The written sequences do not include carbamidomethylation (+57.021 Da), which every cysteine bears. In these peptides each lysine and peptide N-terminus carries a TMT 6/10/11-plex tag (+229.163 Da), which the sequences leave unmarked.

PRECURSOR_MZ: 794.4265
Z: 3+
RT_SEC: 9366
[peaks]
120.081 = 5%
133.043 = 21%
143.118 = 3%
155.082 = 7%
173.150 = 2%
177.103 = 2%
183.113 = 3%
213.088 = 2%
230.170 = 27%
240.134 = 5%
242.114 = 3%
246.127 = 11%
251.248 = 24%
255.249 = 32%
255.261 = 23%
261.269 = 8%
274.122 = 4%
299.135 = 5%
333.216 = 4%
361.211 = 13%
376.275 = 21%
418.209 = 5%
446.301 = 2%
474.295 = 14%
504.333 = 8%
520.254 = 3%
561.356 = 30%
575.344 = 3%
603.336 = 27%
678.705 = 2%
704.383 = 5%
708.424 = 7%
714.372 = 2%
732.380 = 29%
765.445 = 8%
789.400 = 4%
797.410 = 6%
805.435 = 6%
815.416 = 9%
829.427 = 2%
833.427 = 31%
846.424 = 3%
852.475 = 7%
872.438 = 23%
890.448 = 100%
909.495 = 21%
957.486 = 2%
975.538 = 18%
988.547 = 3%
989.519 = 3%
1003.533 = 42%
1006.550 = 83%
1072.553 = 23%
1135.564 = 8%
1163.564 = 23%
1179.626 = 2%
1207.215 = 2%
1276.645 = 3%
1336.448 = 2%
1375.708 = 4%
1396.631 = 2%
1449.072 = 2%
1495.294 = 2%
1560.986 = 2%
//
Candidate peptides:
1. MLEETGICLVPGSGFGQK [0.99]
Modified residues: only the fixed ones
Calculated monoisotopic mass: 2380.2536 Da
Bond coverage: 17 of 17
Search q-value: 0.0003
Protein: alanine transaminase (A0A3Q2EGZ6)
Residues: 463-480
Neutral mass: 2380.258 Da
Fragment ions: 120.081 -> immonium F; 133.043 -> immonium C(cam); 155.082 -> int. PG; 230.170 -> whole tag; 242.114 -> int. PGS; 246.127 -> int. IC-CO; 274.122 -> int. IC; 299.135 -> int. PGSG; 333.216 -> a1; 361.211 -> b1; 376.275 -> y1; 446.301 -> a2; 474.295 -> b2; 504.333 -> y2; 561.356 -> y3; 575.344 -> a3; 603.336 -> b3; 704.383 -> a4; 708.424 -> y4; 714.372 -> b4-H2O; 732.380 -> b4; 765.445 -> y5; 805.435 -> a5; 815.416 -> b5-H2O; 833.427 -> b5; 852.475 -> y6; 872.438 -> b6-H2O; 890.448 -> b6; 909.495 -> y7; 975.538 -> a7; 988.547 -> y8-H2O; 989.519 -> y8-NH3; 1003.533 -> b7; 1006.550 -> y8; 1135.564 -> a8; 1163.564 -> b8; 1276.645 -> b9; 1375.708 -> b10

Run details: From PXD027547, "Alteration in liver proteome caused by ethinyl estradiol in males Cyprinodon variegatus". Sample: Cyprinodon variegatus. Experimental condition: run type: fraction series; material: liver; sex: male; TMT mix: 5 ethinyl estradiol 100 ng/L pools and 5 solvent control (DMSO) pools; time: 7 days exposure. Proteolytic enzyme: trypsin. Data were collected on LTQ Orbitrap Elite.